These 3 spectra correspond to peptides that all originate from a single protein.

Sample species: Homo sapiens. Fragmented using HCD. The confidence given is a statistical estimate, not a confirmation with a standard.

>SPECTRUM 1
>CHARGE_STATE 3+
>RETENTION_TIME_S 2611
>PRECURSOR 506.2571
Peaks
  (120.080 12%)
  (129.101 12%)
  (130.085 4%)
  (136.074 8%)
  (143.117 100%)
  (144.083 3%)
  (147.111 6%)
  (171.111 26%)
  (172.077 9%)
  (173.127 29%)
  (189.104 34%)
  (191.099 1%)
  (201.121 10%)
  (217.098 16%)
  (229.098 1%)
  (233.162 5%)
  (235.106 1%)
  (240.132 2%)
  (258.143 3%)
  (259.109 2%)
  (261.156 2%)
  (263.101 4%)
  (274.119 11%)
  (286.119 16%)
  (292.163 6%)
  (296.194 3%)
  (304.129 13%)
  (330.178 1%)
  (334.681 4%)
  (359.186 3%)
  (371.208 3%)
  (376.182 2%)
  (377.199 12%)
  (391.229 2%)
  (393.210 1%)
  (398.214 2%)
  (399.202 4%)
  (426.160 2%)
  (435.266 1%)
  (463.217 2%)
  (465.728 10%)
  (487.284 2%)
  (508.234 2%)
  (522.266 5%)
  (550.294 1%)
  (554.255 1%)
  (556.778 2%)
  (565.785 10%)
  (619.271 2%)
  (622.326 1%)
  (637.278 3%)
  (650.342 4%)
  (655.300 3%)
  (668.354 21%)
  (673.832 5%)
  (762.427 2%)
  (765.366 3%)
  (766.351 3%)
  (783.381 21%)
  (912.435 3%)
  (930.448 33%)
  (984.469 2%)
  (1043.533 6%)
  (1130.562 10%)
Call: LC[Carbamidomethyl]LSLFDYKTEK (confidence 0.99)
Labelled peaks: 189.104 [y3^2+]; 930.448 [y7]; 173.127 [LS-28 internal]; 668.354 [y5]; 783.381 [y6]; 120.080 [Imm-F]; 129.101 [y1-18]; 377.199 [y3]; 274.119 [b2]; 465.728 [y7^2+]; 565.785 [y9^2+]; 201.121 [LS internal]; 1130.562 [y9]; 136.074 [Imm-Y]; 147.111 [y1]; 1043.533 [y8]; 292.163 [YK internal]; 522.266 [y8^2+]; 233.162 [LF-28 internal]; 130.085 [y1-17]; 650.342 [y5-18]; 263.101 [FD internal]; 334.681 [y5^2+]; 912.435 [y7-18]; 766.351 [y6-17]; 359.186 [y3-18]; 765.366 [y6-18]; 258.143 [y2-18]; 487.284 [y4-18]; 556.778 [y9-18^2+]; 463.217 [SLFD internal]; 376.182 [LFD internal]; 261.156 [LF internal]; 508.234 [DYKT internal]; 426.160 [FDY internal]; 554.255 [FDYK internal]; 622.326 [y10^2+]; 235.106 [FD-28 internal]; 393.210 [YKT internal]

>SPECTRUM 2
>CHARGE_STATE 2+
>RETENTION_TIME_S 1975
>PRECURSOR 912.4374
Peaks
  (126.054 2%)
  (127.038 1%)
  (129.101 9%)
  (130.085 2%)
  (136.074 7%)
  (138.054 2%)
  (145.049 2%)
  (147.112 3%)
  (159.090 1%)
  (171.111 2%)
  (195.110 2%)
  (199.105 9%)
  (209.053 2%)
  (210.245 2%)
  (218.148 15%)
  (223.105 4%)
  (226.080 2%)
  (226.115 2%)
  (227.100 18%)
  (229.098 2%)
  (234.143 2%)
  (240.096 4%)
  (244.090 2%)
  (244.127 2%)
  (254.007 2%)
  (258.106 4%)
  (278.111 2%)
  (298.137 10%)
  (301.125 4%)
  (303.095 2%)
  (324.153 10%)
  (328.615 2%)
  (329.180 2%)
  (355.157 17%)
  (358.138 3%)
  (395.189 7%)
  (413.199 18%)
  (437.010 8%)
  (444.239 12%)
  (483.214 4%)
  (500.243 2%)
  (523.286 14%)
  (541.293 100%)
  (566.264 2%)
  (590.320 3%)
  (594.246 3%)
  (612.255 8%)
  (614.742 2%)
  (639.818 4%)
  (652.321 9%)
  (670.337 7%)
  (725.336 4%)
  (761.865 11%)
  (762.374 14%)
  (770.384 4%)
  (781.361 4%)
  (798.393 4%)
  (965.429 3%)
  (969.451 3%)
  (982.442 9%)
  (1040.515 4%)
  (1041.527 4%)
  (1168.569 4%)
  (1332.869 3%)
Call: LGMPEQQELQEPPEAK (confidence 0.99)
Labelled peaks: 541.293 [y5]; 227.100 [PE internal]; 355.157 [PEQ internal]; 218.148 [y2]; 523.286 [y5-18]; 444.239 [y4]; 761.865 [y13^2+]; 298.137 [PEA internal]; 324.153 [EPP internal]; 129.101 [y1-18]; 199.105 [PE-28 internal]; 652.321 [y6-18]; 612.255 [PEQQE internal]; 395.189 [PPEA internal]; 670.337 [y6]; 1168.569 [y10]; 1041.527 [y9 M+1]; 781.361 [y7-17]; 240.096 [EQ-18 internal]; 639.818 [y11-18^2+]; 725.336 [PEQQEL internal]; 1040.515 [y9]; 483.214 [PEQQ internal]; 258.106 [EQ internal]; 798.393 [y7]; 147.112 [y1]; 358.138 [MPE internal]; 195.110 [PP internal]; 130.085 [y1-17]; 229.098 [MP internal]; 329.180 [y3-18]; 171.111 [b2]

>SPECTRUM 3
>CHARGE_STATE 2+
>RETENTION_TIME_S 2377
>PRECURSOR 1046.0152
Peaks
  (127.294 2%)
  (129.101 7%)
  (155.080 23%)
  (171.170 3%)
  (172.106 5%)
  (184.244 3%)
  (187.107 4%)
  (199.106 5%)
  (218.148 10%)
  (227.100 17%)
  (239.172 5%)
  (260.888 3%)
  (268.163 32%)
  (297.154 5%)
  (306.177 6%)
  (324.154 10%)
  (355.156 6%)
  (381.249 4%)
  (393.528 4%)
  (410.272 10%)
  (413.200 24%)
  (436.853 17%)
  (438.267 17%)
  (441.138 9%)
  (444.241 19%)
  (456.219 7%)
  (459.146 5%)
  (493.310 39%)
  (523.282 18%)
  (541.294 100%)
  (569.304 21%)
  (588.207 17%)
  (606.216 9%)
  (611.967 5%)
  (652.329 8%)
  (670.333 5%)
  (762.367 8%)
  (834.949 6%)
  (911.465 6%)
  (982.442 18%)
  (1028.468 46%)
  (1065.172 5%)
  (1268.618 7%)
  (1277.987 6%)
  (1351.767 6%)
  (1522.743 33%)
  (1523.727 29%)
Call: PGLLGMPEQQELQEPPEAK (confidence 0.99)
Labelled peaks: 541.294 [y5]; 268.163 [b3]; 155.080 [b2]; 569.304 [b6]; 444.241 [y4]; 523.282 [y5-18]; 438.267 [b5]; 227.100 [PE internal]; 218.148 [y2]; 324.154 [EPP internal]; 410.272 [a5]; 652.329 [y6-18]; 129.101 [y1-18]; 911.465 [y8]; 355.156 [PEQ internal]; 670.333 [y6]; 199.106 [PE-28 internal]; 381.249 [b4]

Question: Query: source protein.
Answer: P2X purinoceptor 5 (P2RX5, Q93086).

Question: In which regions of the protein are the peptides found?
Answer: LCLSLFDYKTEK (9-20), PGLLGMPEQQELQEPPEAK (403-421), LGMPEQQELQEPPEAK (406-421).

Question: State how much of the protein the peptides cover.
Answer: 31 of 444 residues, which is 7%.